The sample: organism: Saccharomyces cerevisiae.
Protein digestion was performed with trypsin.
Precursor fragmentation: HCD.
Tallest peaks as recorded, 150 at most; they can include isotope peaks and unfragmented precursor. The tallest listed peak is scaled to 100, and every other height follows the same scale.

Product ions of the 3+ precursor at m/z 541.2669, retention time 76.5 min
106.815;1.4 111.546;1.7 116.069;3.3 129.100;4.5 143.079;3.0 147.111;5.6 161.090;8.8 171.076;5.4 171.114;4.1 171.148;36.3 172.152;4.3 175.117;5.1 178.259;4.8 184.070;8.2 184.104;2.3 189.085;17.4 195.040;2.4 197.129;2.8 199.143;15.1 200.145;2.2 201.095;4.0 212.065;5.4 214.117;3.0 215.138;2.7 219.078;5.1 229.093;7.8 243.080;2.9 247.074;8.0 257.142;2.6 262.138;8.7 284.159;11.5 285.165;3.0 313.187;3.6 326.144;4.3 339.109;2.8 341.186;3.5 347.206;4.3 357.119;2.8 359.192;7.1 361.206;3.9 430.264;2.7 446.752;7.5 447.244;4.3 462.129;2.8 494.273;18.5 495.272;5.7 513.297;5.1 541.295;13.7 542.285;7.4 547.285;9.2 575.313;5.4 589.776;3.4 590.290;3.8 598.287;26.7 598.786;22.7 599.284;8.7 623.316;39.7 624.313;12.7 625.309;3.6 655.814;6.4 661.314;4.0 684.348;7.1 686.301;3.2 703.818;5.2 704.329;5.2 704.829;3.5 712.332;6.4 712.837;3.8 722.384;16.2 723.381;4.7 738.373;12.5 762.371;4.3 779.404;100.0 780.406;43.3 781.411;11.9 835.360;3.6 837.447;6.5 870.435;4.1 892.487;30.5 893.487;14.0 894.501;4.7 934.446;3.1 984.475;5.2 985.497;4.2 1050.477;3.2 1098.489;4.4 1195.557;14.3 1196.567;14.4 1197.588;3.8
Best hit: VVNNPNNWHWVDK
Confidence: firm, 99%
Mass error: -0.5 ppm; Intensity explained: 28%; Backbone bonds with an ion: 11 of 12; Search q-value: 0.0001
Explained peaks: 147.111 y1+, 171.148 a2+, 172.152 a2+ M+1, 199.143 b2+, 200.145 b2+ M+1, 262.138 y2+, 313.187 b3+, 326.144 int(NNP), 361.206 y3+, 547.285 y4+, 589.776 y9-NH3++, 598.287 y9++, 598.786 y9++ M+1, 599.284 y9++ M+2, 684.348 y5+, 703.818 y11-NH3++, 712.332 y11++, 712.837 y11++ M+1, 835.360 int(PNNWHW), 870.435 y6+, 984.475 y7+, 1098.489 y8+, 1195.557 y9+, 1196.567 y9+ M+1